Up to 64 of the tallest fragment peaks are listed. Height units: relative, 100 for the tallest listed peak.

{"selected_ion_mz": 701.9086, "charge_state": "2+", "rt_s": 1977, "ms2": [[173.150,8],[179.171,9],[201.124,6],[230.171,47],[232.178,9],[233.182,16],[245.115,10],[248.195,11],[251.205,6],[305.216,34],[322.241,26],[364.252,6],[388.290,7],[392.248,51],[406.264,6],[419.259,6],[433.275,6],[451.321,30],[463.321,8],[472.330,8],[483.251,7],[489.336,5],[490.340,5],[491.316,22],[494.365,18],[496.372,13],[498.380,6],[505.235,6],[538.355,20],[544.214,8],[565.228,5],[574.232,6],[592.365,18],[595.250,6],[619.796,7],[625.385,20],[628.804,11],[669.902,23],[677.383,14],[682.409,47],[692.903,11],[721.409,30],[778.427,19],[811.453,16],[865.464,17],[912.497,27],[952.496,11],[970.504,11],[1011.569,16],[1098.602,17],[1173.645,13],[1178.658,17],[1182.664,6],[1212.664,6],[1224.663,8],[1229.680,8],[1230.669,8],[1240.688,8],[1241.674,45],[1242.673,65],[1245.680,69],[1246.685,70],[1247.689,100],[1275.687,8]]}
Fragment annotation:
m/z 305.216: tag ion
m/z 364.252: a1
m/z 392.248: b1
m/z 451.321: y1
m/z 463.321: a2
m/z 491.316: b2
m/z 538.355: y2
m/z 592.365: b3
m/z 625.385: y3
m/z 682.409: y4
m/z 692.903: p-H2O^2
m/z 721.409: b4
m/z 778.427: b5
m/z 811.453: y5
m/z 865.464: b6
m/z 912.497: y6
m/z 952.496: b7
m/z 1011.569: y7
Likeliest peptide: (tmtpro)-SVTEGSSK(tmtpro) [near certain, 99%]
Modifications: a TMTpro tag on the N-terminus and a TMTpro tag on K8
Formula: C47[13C]14H105N11[15N]4O21
Monoisotopic mass: 1401.7961 Da
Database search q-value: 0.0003
Species: Mus musculus

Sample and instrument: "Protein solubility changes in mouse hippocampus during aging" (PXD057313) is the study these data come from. Sampled organism(s): Mus musculus. The sample: run type: fraction series; material: hippocampus; fraction: 40. The protein sample was treated with trypsin for digestion. The measurements used Orbitrap Exploris 480 as the mass spectrometer and HCD for fragmentation.